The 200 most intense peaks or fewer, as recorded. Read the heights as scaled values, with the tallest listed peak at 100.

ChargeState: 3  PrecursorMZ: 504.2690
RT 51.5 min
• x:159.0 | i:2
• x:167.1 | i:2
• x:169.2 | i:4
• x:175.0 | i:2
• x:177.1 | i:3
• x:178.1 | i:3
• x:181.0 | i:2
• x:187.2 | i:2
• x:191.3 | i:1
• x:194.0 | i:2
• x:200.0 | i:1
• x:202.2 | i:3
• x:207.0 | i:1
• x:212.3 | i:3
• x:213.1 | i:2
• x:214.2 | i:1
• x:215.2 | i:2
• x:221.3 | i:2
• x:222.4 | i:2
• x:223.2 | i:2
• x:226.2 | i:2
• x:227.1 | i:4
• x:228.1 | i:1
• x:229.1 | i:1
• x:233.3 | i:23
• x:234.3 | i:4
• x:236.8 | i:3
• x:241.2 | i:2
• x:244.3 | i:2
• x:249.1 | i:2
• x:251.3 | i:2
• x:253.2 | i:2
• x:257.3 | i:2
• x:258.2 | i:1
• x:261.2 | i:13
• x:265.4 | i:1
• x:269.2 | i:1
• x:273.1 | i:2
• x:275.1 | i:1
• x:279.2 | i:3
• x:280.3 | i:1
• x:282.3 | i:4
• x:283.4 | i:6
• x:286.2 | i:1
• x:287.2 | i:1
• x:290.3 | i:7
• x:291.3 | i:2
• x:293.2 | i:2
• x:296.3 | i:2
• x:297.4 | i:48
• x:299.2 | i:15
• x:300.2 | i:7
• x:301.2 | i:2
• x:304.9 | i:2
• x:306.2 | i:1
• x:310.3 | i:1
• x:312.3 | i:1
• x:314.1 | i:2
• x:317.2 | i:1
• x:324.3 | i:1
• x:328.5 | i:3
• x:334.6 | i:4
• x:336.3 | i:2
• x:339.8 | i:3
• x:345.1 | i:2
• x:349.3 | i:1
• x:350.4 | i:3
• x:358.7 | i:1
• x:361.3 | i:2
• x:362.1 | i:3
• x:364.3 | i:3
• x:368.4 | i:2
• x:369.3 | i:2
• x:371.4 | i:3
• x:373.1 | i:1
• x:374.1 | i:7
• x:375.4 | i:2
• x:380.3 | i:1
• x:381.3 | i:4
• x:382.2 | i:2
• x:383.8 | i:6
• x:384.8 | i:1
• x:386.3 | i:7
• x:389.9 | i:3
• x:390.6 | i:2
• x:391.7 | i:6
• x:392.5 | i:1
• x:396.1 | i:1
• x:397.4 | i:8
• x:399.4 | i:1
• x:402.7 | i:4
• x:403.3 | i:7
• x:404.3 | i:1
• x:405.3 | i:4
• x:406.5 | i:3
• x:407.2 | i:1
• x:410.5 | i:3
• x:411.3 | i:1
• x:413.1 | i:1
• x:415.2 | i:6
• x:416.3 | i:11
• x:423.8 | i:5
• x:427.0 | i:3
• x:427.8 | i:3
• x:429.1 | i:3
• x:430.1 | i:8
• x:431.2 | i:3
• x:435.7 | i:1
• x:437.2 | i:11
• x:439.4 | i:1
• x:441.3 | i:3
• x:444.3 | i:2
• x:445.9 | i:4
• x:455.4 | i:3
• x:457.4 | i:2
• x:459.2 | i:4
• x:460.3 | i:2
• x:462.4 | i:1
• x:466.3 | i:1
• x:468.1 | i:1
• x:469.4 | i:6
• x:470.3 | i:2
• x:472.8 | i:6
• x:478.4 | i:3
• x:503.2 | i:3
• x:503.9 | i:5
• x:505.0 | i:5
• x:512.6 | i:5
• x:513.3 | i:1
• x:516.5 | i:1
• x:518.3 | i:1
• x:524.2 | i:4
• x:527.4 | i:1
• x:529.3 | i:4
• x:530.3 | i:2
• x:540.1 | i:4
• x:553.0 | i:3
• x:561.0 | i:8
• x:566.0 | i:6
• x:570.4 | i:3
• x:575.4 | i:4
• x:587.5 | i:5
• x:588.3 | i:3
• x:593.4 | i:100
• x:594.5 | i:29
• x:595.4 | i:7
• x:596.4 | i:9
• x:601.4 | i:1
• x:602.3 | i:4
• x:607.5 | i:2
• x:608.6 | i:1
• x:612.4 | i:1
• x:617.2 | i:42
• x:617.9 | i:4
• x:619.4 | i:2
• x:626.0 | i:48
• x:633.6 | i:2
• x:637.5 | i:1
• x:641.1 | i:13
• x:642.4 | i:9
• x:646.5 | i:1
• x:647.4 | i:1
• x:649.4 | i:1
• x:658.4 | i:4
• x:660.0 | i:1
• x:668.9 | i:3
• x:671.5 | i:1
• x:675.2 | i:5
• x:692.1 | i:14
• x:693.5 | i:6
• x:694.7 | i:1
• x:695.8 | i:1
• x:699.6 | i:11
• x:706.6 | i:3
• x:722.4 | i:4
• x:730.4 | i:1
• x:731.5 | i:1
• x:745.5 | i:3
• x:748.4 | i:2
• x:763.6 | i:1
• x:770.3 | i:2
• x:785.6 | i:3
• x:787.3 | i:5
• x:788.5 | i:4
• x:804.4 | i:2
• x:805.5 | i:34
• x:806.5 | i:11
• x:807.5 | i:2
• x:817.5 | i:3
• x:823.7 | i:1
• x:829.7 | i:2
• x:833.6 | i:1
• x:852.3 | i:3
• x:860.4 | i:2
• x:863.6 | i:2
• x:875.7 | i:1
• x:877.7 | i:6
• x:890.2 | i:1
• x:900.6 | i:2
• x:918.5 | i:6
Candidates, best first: no peptide assigned

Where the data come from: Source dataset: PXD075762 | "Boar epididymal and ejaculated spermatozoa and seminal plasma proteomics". The sample comes from Sus scrofa domesticus. Recorded for this sample: strain: Pietrain; material: ejaculated spermatozoa; health: mature fertile; fraction: gel band 19; extract: SDS extraction, SDS-PAGE in-gel tryptic digest. Proteolytic enzyme: trypsin. Note that the data were acquired on LTQ Orbitrap Velos with CID fragmentation. Fragment tolerance: 0.5 m/z.